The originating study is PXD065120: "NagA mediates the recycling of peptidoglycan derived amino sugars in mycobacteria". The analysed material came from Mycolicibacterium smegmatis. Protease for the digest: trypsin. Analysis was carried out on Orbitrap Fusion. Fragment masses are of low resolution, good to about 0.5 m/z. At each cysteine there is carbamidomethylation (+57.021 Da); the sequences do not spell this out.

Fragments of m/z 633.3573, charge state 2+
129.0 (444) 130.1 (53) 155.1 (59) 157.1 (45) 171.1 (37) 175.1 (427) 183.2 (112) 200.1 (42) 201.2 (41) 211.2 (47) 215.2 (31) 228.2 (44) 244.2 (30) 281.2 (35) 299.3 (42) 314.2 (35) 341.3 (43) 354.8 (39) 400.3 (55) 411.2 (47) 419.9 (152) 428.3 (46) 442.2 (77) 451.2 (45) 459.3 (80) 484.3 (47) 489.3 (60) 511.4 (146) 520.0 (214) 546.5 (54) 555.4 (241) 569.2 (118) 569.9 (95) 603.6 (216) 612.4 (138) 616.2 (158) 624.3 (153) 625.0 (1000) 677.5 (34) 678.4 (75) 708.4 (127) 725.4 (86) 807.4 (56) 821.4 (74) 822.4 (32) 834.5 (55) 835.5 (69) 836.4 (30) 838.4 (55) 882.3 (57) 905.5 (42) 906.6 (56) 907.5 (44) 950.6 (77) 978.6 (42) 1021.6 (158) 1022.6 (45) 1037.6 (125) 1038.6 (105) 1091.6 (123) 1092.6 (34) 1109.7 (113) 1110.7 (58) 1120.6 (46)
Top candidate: KVAELHEQRR
How sure: 99%
Could also be: none found
Modifications: none | Elemental formula: C53H92N20O16 | Theoretical neutral mass: 1264.7000 Da | Share of listed intensity explained: 40% | Cleavages seen: 8 of 9 | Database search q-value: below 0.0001 | Precursor neutral mass: 1264.700 Da
Marked peaks: {"y1": 175.1, "y3": 459.3, "y5": 725.4, "y6": 838.4, "y6(2+)": 419.9, "y7(2+)": 484.3, "y8(2+)": 520.0, "y9(2+)": 569.2, "b2": 228.2, "b3": 299.3, "b4": 428.3, "b6": 678.4, "b7": 807.4, "b9": 1091.6, "y1-H2O": 157.1, "y2-NH3": 314.2, "y5-NH3": 708.4, "y6-NH3": 821.4, "y7-NH3": 950.6, "y8-NH3": 1021.6, "y9-NH3": 1120.6, "b2-NH3": 211.2, "b3-H2O": 281.2, "b4-NH3": 411.2, "a2": 200.1, "a4": 400.3, "parent-H2O(2+)": 624.3, "y6-NH3+i": 822.4, "y8-NH3+i": 1022.6, "b9+i": 1092.6}